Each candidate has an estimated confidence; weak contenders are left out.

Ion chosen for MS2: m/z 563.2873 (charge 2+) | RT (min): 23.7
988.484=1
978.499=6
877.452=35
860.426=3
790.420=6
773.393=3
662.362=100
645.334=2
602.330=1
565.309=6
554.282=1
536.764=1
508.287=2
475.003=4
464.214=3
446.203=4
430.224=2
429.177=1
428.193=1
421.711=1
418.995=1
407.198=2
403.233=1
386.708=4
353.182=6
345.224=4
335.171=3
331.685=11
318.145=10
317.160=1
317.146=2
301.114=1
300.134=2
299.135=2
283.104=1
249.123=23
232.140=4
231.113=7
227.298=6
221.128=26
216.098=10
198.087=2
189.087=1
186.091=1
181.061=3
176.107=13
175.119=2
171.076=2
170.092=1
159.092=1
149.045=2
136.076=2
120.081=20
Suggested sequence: FTSQPGYIGR, probability 99%
Calculated monoisotopic mass: 1124.5615 Da
Bonds covered: 9 of 9
From protein: MAM domain-containing protein 2 (MAMDC2, Q7Z304)
What each peak is: [(120.081, "F immonium"), (136.076, "Y immonium"), (171.076, "int. TS-H2O"), (175.119, "y_1+"), (189.087, "int. TS"), (198.087, "int. SQ-H2O"), (216.098, "int. SQ"), (221.128, "a_2+"), (231.113, "b_2-H2O+"), (232.140, "y_2+"), (249.123, "b_2+"), (299.135, "int. TSQ-H2O"), (317.146, "int. TSQ"), (318.145, "b_3-H2O+"), (331.685, "y_6++"), (345.224, "y_3+"), (430.224, "y_8-H2O++"), (446.203, "b_4-H2O+"), (464.214, "b_4+"), (508.287, "y_4+"), (554.282, "prec-H2O++"), (565.309, "y_5+"), (645.334, "y_6-NH3+"), (662.362, "y_6+"), (773.393, "y_7-NH3+"), (790.420, "y_7+"), (860.426, "y_8-NH3+"), (877.452, "y_8+"), (978.499, "y_9+")]

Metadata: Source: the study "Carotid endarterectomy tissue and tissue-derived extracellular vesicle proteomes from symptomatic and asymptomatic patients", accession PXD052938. The sample derives from Homo sapiens. Proteins were proteolysed with trypsin. Spectra were acquired by HCD fragmentation; the instrument was Orbitrap Exploris 480.